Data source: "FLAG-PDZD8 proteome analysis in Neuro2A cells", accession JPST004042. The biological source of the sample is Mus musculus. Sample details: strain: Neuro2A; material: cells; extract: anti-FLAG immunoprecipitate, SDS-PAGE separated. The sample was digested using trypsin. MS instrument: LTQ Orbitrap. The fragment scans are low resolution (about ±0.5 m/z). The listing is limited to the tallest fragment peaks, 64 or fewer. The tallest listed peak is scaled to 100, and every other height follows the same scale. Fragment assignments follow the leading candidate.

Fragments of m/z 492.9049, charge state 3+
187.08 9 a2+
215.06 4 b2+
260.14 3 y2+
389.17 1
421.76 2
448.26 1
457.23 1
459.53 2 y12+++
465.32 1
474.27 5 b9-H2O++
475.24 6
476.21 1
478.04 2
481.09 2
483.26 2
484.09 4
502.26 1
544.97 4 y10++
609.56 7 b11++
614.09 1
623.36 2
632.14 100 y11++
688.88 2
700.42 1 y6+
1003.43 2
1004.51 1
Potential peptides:
1) TIC(pam)DSSVSTHDLK	40%
2) another sequence or form	60%
Precursor neutral mass: 1475.693 Da